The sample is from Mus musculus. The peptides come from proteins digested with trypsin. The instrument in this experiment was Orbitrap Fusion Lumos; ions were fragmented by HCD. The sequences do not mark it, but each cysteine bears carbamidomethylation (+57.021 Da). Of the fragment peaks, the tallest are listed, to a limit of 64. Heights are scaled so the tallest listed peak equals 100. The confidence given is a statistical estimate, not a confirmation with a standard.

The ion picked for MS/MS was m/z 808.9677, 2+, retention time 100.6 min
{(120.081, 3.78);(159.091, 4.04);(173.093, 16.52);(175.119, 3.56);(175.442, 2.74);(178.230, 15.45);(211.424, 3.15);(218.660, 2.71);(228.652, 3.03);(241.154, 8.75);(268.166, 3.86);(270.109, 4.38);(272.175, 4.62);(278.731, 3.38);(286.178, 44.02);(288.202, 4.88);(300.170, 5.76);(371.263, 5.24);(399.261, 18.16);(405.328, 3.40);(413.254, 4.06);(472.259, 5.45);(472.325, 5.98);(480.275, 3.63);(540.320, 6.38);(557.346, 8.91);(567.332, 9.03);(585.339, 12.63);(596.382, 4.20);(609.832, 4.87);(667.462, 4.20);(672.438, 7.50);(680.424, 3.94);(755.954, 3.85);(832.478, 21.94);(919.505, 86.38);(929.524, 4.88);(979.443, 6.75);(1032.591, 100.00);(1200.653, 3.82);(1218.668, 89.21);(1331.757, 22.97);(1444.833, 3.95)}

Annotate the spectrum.
y9 1032.591 | y10 1218.668 | y8 919.505 | b3 286.178 | y11 1331.757 | y7 832.478 | b4 399.261 | b2 173.093 | b5 585.339 | b5-H2O 567.332 | a5 557.346 | y6 672.438 | y4 472.325 | LW internal 300.170 | a4 371.263 | y2 288.202 | y10^2+ 609.832 | LW-CO internal 272.175 | LLW internal 413.254 | imm W 159.091 | y12 1444.833 | b6-H2O 680.424 | b3-H2O 268.166 | y10-H2O 1200.653 | y1 175.119

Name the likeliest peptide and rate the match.
1. TALLWLSCSIALLR	secure, 99%